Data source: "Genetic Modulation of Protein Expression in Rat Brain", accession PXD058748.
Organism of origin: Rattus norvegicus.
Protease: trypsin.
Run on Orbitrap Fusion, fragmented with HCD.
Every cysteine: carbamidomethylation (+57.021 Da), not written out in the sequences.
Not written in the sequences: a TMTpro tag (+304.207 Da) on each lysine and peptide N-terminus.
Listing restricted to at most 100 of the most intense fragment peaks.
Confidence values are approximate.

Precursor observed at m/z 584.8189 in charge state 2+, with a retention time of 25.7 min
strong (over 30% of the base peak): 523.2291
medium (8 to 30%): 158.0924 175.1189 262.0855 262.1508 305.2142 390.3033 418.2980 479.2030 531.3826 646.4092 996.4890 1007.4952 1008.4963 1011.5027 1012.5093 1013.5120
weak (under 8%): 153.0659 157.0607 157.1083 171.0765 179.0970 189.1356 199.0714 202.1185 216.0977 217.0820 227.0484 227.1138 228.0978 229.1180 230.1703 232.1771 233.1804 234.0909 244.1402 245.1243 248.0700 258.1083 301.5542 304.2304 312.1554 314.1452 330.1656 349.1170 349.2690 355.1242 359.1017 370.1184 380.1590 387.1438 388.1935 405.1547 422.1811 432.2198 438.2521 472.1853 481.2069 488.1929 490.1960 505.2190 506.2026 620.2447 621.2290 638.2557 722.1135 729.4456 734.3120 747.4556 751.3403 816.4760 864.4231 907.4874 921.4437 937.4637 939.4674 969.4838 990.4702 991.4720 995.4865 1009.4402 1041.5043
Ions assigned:
y1-18: 157.1083
y1-17: 158.0924
y1: 175.1189
int DT-18: 199.0714
int DT: 217.0820
int LD: 229.1180
int TC-28: 234.0909
y2-18: 244.1402
y2-17: 245.1243
int CS: 248.0700
int TC: 262.0855
y2: 262.1508
tag ion: 305.2142
int LDT-18: 312.1554
int LDT: 330.1656
int TCS: 349.1170
a1: 390.3033
y3-17: 405.1547
b1: 418.2980
y3: 422.1811
int LDTC: 490.1960
y4-18: 505.2190
y4-17: 506.2026
y4: 523.2291
b2: 531.3826
y5-18: 620.2447
y5-17: 621.2290
y5: 638.2557
b3: 646.4092
b4-18: 729.4456
y6-17: 734.3120
b4: 747.4556
y6: 751.3403
b5: 907.4874
Sequence: ILDTCSR, 85%; or LLDTCSR, 10%
The sequence fits with Ile and with Leu.
Theoretical neutral mass: 1167.6242 Da
Cleavages seen: 6 of 6
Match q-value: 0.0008
Order taken from the database: none